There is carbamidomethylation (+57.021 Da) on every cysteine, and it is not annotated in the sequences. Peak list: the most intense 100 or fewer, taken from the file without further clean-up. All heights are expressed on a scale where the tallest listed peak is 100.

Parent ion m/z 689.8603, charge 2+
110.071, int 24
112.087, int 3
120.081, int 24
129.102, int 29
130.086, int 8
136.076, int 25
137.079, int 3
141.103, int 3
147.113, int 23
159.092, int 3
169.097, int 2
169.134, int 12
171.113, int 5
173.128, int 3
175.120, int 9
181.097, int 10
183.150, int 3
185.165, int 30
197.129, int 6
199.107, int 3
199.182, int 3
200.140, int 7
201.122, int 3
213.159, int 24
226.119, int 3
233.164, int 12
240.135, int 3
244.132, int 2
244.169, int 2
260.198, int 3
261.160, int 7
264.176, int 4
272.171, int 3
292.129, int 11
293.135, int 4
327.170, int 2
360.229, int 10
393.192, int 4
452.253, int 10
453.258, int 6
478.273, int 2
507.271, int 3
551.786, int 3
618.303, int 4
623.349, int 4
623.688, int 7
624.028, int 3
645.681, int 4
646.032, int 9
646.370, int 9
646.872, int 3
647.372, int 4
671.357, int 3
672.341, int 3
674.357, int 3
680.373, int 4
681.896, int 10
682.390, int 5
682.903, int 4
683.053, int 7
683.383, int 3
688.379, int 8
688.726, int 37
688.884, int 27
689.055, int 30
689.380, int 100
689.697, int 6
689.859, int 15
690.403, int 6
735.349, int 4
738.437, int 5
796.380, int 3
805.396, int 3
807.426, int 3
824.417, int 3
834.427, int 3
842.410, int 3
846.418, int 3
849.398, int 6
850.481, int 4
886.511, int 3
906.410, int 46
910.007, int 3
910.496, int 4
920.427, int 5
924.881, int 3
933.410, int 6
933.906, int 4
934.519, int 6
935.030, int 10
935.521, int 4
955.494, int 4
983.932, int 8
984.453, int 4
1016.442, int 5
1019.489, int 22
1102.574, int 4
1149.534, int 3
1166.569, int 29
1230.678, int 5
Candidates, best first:
1. VIFLGNNNQTMK	99%
Mods: none
Formula: C60H99N17O18S
Matched intensity: 31%
Backbone bonds with an ion: 6 of 11
Protein match: Dedicator of cytokinesis protein 4 (Dock4, P59764)
Taxon: Mus musculus
Neutral mass: 1377.706 Da
Explained peaks: 120.081 immonium F | 129.102 y1-H2O | 130.086 y1-NH3 | 147.113 y1 | 185.165 a2 | 213.159 b2 | 360.229 b3 | 689.859 precursor^2+ | 735.349 y6 | 849.398 y7 | 906.410 y8 | 1019.489 y9 | 1149.534 y10-NH3 | 1166.569 y10

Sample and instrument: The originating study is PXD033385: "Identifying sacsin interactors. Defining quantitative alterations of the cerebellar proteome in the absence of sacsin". The study's record names Homo sapiens and Mus musculus. Sample conditions: strain: C57BL/6; material: cerebellum; genotype: wild type; extract: whole tissue lysate (8 M urea); method: Orbitrap Exploris 480. Protease: trypsin. Frag. method: HCD.